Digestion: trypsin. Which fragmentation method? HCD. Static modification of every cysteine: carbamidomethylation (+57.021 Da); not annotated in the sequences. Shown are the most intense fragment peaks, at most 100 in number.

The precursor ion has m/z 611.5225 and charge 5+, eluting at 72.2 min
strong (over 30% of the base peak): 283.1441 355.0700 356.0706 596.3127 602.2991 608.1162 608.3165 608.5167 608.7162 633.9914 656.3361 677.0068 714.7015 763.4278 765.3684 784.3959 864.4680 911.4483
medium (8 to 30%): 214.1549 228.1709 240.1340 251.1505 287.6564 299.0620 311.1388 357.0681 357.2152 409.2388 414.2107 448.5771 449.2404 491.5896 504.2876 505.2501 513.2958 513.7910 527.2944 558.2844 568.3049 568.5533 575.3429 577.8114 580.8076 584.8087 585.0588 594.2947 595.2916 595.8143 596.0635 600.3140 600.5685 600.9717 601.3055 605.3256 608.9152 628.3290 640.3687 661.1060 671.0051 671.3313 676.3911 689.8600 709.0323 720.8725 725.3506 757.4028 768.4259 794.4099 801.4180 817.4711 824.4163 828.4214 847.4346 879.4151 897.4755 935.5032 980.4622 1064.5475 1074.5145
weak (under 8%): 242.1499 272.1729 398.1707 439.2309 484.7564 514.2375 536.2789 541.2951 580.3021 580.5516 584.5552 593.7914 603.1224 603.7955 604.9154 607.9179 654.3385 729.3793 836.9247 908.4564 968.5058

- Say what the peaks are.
  287.6564: y_4++, 448.5771: y_10+++, 491.5896: y_11+++, 836.9247: y_13++, 558.2844: y_13+++, 600.9717: y_14+++, 633.9914: y_15+++, 677.0068: y_16+++, 714.7015: y_17+++, 757.4028: y_18+++, 580.3021: y_23^5, 414.2107: b_3, 527.2944: b_4, 656.3361: b_5, 784.3959: b_6, 513.2958: b_8++, 577.8114: b_9++, 908.4564: b_22+++, 504.2876: b_8-H2O++, 847.4346: b_14-NH3++, 911.4483: b_15-H2O++, 607.9179: precursor-H2O^5, 608.1162: precursor-NH3^5, 601.3055: y_14+++ isotope, 608.3165: precursor-NH3^5 isotope, 608.5167: precursor-NH3^5 2nd isotope, 608.7162: precursor-NH3^5 3rd isotope

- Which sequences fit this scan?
  RQEIEQKLEVQAEEERKQVENERR
ID confidence: near certain, 99%
Probable co-eluting peptide: VKEPSVQEATSTSDILK, charge 3, m/z 611.33; its peaks: 228.1709: b_2, 357.2152: b_3, 541.2951: b_5, 575.3429: y_5, 640.3687: b_6, 676.3911: y_6, 768.4259: b_7, 864.4680: y_8, 935.5032: y_9, 968.5058: b_9, 1064.5475: y_10